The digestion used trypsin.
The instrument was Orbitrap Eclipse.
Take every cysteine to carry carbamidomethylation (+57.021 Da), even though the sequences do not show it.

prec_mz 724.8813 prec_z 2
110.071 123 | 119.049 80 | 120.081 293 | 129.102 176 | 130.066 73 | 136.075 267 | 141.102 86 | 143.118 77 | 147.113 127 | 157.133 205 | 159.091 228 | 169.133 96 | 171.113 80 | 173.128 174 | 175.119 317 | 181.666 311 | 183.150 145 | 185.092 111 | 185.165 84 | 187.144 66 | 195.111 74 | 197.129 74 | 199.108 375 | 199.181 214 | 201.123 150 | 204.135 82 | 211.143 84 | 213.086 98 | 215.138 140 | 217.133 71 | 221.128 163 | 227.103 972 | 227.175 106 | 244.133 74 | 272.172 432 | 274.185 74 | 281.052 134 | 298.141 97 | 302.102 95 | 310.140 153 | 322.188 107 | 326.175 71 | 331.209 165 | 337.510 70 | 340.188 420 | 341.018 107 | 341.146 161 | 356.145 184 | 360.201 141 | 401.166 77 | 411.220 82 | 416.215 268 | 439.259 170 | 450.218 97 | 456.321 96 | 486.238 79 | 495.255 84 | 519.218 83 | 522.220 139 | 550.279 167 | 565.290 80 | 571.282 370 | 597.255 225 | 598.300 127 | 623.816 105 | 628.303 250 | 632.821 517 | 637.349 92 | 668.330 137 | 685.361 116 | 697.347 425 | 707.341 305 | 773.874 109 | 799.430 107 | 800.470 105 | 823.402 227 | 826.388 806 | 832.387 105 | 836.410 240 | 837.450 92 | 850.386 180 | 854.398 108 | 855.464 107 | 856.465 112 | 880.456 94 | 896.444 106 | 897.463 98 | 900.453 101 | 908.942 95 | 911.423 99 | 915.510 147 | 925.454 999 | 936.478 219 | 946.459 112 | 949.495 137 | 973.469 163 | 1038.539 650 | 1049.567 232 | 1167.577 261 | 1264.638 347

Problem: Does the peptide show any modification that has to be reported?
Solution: Yes: oxidation to kynurenine on W9.

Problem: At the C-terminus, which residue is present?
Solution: It is arginine (R).

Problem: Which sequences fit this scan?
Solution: IAPEIVEFW[Trp->Kynurenin]QGR
Probability correct: 0.90
Other contenders: -

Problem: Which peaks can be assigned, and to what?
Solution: 175.119: y1+; 360.201: y3+; 550.279: y4+; 697.347: y5+; 826.388: y6+; 925.454: y7+; 1038.539: y8+; 1167.577: y9+; 1264.638: y10+; 632.821: y10++; 668.330: y11++; 411.220: b4+; 623.816: y10-H2O++; 157.133: a2+; 298.141: APE internal; 340.188: PEI internal; 439.259: PEIV internal; 120.081: immonium F; 159.091: immonium W

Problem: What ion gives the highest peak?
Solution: You are looking at y7+ at m/z 925.454, which corresponds to the last 7 residues (VEFWQGR), charge 1+.

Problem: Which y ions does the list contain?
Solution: y1, y3, y4, y5, y6, y7, y8, y9, y10 and y11.

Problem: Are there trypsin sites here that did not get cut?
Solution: There are none.